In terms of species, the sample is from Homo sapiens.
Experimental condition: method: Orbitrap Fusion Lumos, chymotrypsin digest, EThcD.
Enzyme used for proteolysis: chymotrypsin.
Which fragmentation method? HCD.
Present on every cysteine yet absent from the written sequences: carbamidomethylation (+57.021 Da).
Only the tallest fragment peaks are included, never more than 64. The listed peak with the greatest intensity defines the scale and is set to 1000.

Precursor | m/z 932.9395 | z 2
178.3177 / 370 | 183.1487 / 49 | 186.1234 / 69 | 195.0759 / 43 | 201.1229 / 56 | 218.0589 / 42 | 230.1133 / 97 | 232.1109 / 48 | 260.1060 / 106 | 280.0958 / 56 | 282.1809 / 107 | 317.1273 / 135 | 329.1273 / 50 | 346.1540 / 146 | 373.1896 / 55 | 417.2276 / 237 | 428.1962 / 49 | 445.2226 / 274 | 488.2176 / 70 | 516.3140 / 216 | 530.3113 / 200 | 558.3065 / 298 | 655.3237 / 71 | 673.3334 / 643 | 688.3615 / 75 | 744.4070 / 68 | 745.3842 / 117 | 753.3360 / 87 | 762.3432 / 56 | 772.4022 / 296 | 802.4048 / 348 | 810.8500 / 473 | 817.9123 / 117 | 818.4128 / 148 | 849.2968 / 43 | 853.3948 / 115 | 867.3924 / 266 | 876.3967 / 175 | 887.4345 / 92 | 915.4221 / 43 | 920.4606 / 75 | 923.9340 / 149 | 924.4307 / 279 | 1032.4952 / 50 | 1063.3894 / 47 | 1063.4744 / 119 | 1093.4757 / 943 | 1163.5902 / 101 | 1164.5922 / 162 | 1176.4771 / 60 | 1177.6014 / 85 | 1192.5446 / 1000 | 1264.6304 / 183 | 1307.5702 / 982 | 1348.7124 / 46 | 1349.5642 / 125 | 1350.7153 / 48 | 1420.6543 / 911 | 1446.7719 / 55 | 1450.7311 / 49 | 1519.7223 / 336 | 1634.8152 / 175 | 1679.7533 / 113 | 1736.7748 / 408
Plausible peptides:
* KGCVLDVCMGGGDRDIL (0.99)
Error: +0.2 ppm | Bonds covered: 14 of 16 | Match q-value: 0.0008 | Organism: Homo sapiens | Neutral mass: 1863.864 Da
Identified fragments: 1192.5446 (y11) | 1307.5702 (y12) | 1093.4757 (y10) | 1420.6543 (y13) | 673.3334 (b6) | 810.8500 (b15++) | 1736.7748 (y16) | 802.4048 (y8) | 1519.7223 (y14) | 558.3065 (b5) | 772.4022 (b7) | 924.4307 (precursor-NH3++) | 445.2226 (b4) | 867.3924 (b16++) | 417.2276 (a4) | 516.3140 (y4) | 530.3113 (a5) | 923.9340 (precursor-H2O++) | 346.1540 (b3) | 317.1273 (internal GCV) | 1349.5642 (b13) | 1063.4744 (b9) | 745.3842 (y7) | 1679.7533 (y15) | 260.1060 (internal CV) | 753.3360 (b14++) | 688.3615 (y6) | 655.3237 (b6-H2O) | 488.2176 (internal CVLD) | 186.1234 (b2) | 744.4070 (a7) | 373.1896 (internal CVL) | 329.1273 (b3-NH3) | 428.1962 (b4-NH3) | 232.1109 (internal CV-CO) | 218.0589 (internal GC)